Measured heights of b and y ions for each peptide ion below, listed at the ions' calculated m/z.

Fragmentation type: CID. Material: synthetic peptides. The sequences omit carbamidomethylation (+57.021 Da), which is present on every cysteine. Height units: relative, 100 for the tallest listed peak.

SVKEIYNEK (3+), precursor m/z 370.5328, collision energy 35
[138.5813,1] y2++, [147.1128,2] y1+, [158.1050,1] b3++, [187.1077,11] b2+, [195.6028,1] y3++
[222.6263,1] b4++, [276.1554,2] y2+, [277.1345,11] y4++, [279.1683,2] b5++, [315.2027,1] b3+
[333.6765,2] y5++, [360.7000,7] b6++, [390.1983,25] y3+, [398.1978,1] y6++, [417.7214,1] b7++
[444.2453,9] b4+, [462.2453,100] y7++, [482.2427,3] b8++, [511.7795,10] y8++, [553.2617,19] y4+
[557.3293,12] b5+, [666.3457,1] y5+, [720.3926,1] b6+, [795.3883,1] y6+, [834.4356,1] b7+

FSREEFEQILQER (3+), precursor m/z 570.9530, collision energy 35
[175.1190,4] y1+, [196.1080,1] b3++, [216.6137,1] y3++, [235.1077,1] b2+, [273.1557,5] y4++
[304.1616,12] y2+, [325.1506,5] b5++, [329.6978,7] y5++, [391.2088,2] b3+, [393.7271,5] y6++
[398.6848,4] b6++, [432.2201,50] y3+, [458.2484,13] y7++, [463.2061,21] b7++, [520.2514,3] b4+
[527.2354,83] b8++, [531.7825,5] y8++, [545.3042,100] y4+, [583.7775,60] b9++, [596.3038,2] y9++
[640.3195,34] b10++, [649.2940,7] b5+, [658.3882,38] y5+, [704.3488,17] b11++, [738.8757,2] y11++
[768.8701,6] b12++, [786.4468,15] y6+, [796.3624,9] b6+, [915.4894,3] y7+, [925.4050,11] b7+
[1053.4636,11] b8+, [1062.5579,1] y8+, [1166.5476,3] b9+, [1279.6317,1] b10+

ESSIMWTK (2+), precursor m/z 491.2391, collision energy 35
[147.1128,2] y1+, [217.0819,2] b2+, [248.1605,23] y2+, [283.1438,1] y4++, [304.1139,1] b3+
[339.6858,1] y5++, [383.2018,5] y6++, [417.1980,1] b4+, [426.7178,1] y7++, [434.2398,52] y3+
[548.2385,1] b5+, [565.2803,100] y4+, [678.3643,4] y5+, [734.3178,1] b6+, [765.3964,6] y6+
[835.3655,1] b7+, [852.4284,1] y7+

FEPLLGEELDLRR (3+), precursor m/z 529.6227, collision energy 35
[166.1137,1] y2++, [175.1190,1] y1+, [222.6557,1] y3++, [277.1183,11] b2+, [280.1692,1] y4++
[331.2201,1] y2+, [336.7112,1] y5++, [374.1711,1] b3+, [401.2325,1] y6++, [444.3041,1] y3+
[465.7538,1] y7++, [487.2551,1] b4+, [494.2645,3] y8++, [550.8066,2] y9++, [600.3392,1] b5+
[607.3486,1] y10++, [655.8750,100] y11++, [672.4152,1] y5+, [720.3963,1] y12++, [786.4033,1] b7+
[801.4577,1] y6+, [915.4458,1] b8+, [930.5003,1] y7+, [1028.5299,1] b9+, [1143.5569,1] b10+

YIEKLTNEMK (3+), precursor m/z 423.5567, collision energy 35
[147.1128,2] y1+, [204.1016,1] y3++, [261.1230,1] y4++, [277.1547,11] b2+, [278.1533,9] y2+
[311.6469,1] y5++, [324.1918,1] b5++, [368.1889,1] y6++, [374.7156,1] b6++, [406.1973,3] b3+
[407.1959,1] y3+, [431.7371,1] b7++, [432.2364,3] y7++, [496.2584,3] b8++, [496.7577,100] y8++
[521.2388,5] y4+, [534.2922,2] b4+, [553.2997,33] y9++, [622.2865,2] y5+, [647.3763,1] b5+
[735.3705,2] y6+, [748.4240,2] b6+, [862.4669,1] b7+, [863.4655,1] y7+, [991.5095,1] b8+
[992.5081,1] y8+

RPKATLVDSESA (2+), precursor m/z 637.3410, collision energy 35
[254.1611,44] b2+, [306.1296,5] y3+, [382.2561,10] b3+, [383.7503,2] b7++, [393.1616,5] y4+
[441.2638,22] b8++, [453.2932,16] b4+, [484.7798,10] b9++, [508.1885,15] y5+, [549.3011,94] b10++
[554.3409,2] b5+, [559.2904,7] y11++, [592.8171,100] b11++, [607.2570,10] y6+, [667.4250,19] b6+
[720.3410,1] y7+, [766.4934,55] b7+, [821.3887,1] y8+, [881.5203,67] b8+, [892.4258,6] y9+
[968.5524,12] b9+, [1020.5208,44] y10+, [1097.5950,17] b10+, [1117.5735,2] y11+

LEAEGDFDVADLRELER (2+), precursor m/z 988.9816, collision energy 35
[304.1616,1] y2+, [314.1711,1] b3+, [417.2456,9] y3+, [443.2137,2] b4+, [500.2351,1] b5+
[501.2724,2] y8++, [546.2882,14] y4+, [608.3200,2] y10++, [615.2620,6] b6+, [681.8542,53] y11++
[702.3893,3] y5+, [716.3412,2] b13++, [739.3677,3] y12++, [762.3304,4] b7+, [767.8784,24] y13++
[780.8625,2] b14++, [815.4734,100] y6+, [832.3997,6] y14++, [837.4045,1] b15++, [877.3574,17] b8+
[930.5003,6] y7+, [932.4396,4] y16++, [976.4258,3] b9+, [1001.5374,4] y8+, [1047.4629,3] b10+
[1100.6058,48] y9+, [1162.4899,22] b11+, [1215.6328,2] y10+, [1275.5740,1] b12+, [1362.7012,4] y11+
[1431.6750,3] b13+, [1477.7281,1] y12+, [1534.7496,1] y13+, [1560.7177,6] b14+, [1663.7922,1] y14+
[1673.8018,1] b15+, [1734.8293,1] y15+, [1802.8444,10] b16+

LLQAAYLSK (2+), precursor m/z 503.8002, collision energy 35
[147.1128,1] y1+, [227.1754,26] b2+, [234.1448,6] y2+, [291.1683,1] y5++, [347.2289,7] y3+
[355.2340,15] b3+, [390.7162,33] y7++, [426.2711,6] b4+, [447.2582,7] y8++, [497.3082,2] b5+
[510.2922,8] y4+, [581.3293,14] y5+, [652.3665,48] y6+, [660.3715,3] b6+, [773.4556,4] b7+
[780.4250,100] y7+, [860.4876,2] b8+, [893.5091,3] y8+

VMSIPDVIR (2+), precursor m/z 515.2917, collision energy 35
[175.1190,5] y1+, [231.1162,28] b2+, [288.2030,4] y2+, [300.1792,14] y5++, [318.1482,6] b3+
[356.7213,1] y6++, [387.2714,5] y3+, [400.2372,6] y7++, [431.2323,23] b4+, [465.7575,8] y8++
[502.2984,4] y4+, [528.2850,1] b5+, [599.3511,95] y5+, [643.3120,3] b6+, [712.4352,7] y6+
[742.3804,2] b7+, [799.4672,100] y7+, [855.4645,6] b8+, [930.5077,3] y8+

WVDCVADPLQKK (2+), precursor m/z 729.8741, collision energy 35
[275.2078,2] y2+, [286.1550,3] b2+, [400.2372,1] y7++, [401.1819,2] b3+, [403.2664,2] y3+
[516.3504,1] y4+, [529.7868,10] y9++, [561.2126,10] b4+, [587.3002,24] y10++, [613.4032,100] y5+
[636.8345,5] y11++, [656.8214,2] b11++, [660.2810,8] b5+, [731.3181,1] b6+, [799.4672,20] y7+
[846.3451,48] b7+, [898.5356,6] y8+, [943.3978,1] b8+, [1056.4819,2] b9+, [1058.5663,10] y9+
[1173.5933,16] y10+, [1184.5405,5] b10+, [1272.6616,1] y11+, [1312.6354,3] b11+

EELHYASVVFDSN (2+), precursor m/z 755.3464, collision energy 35
[220.0928,3] y2+, [259.0925,1] b2+, [335.1198,8] y3+, [372.1716,1] b6++, [372.1765,1] b3+
[465.2218,13] b8++, [482.1881,38] y4+, [509.2354,2] b4+, [514.7560,3] b9++, [581.2566,45] y5+
[588.2902,3] b10++, [626.3038,2] y11++, [645.8037,11] b11++, [672.2988,4] b5+, [680.3250,14] y6+
[689.3197,44] b12++, [690.8251,1] y12++, [743.3359,10] b6+, [767.3570,4] y7+, [830.3679,7] b7+
[838.3941,2] y8+, [929.4363,52] b8+, [1001.4575,2] y9+, [1028.5048,100] b9+, [1138.5164,1] y10+
[1175.5731,34] b10+, [1251.6005,1] y11+, [1290.6001,16] b11+, [1377.6321,4] b12+, [1380.6431,1] y12+